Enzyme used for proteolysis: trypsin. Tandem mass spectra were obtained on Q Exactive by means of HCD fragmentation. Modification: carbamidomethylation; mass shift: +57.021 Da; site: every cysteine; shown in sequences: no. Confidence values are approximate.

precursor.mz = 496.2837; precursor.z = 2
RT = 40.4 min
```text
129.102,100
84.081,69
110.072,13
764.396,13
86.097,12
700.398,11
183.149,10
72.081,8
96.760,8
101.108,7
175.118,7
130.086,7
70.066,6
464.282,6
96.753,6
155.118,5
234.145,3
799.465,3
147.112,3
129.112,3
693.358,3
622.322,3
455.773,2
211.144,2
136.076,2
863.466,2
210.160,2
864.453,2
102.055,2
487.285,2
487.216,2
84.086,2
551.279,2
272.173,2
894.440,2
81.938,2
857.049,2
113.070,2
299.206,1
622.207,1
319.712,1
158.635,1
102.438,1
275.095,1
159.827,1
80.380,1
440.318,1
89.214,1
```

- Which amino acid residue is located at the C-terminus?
  Lysine, written K.

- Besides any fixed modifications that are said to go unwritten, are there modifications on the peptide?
  Yes, the peptide has oxidation on M7.

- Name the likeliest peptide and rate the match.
  KVAAAGM(+15.99)LSK
Confidence in the match: near certain, 99%
Alternatives: none

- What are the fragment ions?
  V immonium = 72.081, K-NH3 immonium = 84.081, L/I immonium = 86.097, a1 = 101.108, y1-H2O = 129.102, y1-NH3 = 130.086, y1 = 147.112, b2-H2O = 210.160, b2-NH3 = 211.144, y2 = 234.145, b3 = 299.206, p-CH4SO^2 = 464.282, y5-CH4SO = 487.285, y5 = 551.279, y6 = 622.322, y7 = 693.358, y8-CH4SO = 700.398, y8 = 764.396, y9-CH4SO = 799.465, y9 = 863.466

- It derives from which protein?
  Uncharacterized protein (TRIADDRAFT_63996, B3RYX3, Trichoplax adhaerens), residues 33 to 42.

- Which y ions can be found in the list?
  y1, y2, y5, y6, y7, y8 and y9.